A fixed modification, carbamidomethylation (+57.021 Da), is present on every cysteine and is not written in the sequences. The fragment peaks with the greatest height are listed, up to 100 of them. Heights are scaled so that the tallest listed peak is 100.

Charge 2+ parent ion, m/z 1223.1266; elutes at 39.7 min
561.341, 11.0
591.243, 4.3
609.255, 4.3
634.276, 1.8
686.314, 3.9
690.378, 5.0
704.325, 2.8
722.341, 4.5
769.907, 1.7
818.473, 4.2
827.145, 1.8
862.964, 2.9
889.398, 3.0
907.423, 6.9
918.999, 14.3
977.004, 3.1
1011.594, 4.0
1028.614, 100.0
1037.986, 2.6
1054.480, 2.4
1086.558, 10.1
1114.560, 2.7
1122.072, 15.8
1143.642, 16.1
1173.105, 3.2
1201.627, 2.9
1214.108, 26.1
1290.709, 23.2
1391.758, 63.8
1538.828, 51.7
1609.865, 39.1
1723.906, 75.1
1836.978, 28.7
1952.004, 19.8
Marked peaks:
y(5) 561.341
y(6) 690.378
y(7) 818.473
y(9) 1028.614
y(10) 1143.642
y(11) 1290.709
y(12) 1391.758
y(13) 1538.828
y(13) 2+ 769.907
y(14) 1609.865
y(15) 1723.906
y(16) 1836.978
y(16) 2+ 918.999
y(17) 1952.004
y(19) 2+ 1086.558
y(20) 2+ 1122.072
b(6) 609.255
b(7) 722.341
b(9) 907.423
b(10) 1054.480
y(9)-NH3 1011.594
b(6)-H2O 591.243
b(7)-H2O 704.325
b(9)-H2O 889.398
prec-H2O 2+ 1214.108
Peptide call: TTAGYDLNAFTFDPIKESIVSR, probability 0.99
Elemental formula: C110H169N27O36 | Calculated monoisotopic mass: 2444.2224 Da | Precursor error: +6.7 ppm | Share of listed intensity explained: 96% | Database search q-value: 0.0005 | From protein: Thiamine thiazole synthase, chloroplastic (THI1, Q38814) | Protein positions: 47-68 | Taxon: Arabidopsis thaliana | Observed mass: 2444.239 Da | Order not fixed by the main ion series: G4-Y5, P14-I15, S18-R22

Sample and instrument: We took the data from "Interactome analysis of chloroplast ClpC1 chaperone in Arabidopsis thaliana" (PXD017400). This one is from Arabidopsis thaliana. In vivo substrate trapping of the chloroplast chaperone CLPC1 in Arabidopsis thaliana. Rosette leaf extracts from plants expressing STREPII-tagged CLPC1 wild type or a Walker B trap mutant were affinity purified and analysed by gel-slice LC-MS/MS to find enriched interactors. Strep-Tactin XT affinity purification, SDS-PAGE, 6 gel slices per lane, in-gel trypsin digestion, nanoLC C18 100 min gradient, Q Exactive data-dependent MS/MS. The sample was digested using trypsin. Note that the instrument was Q Exactive.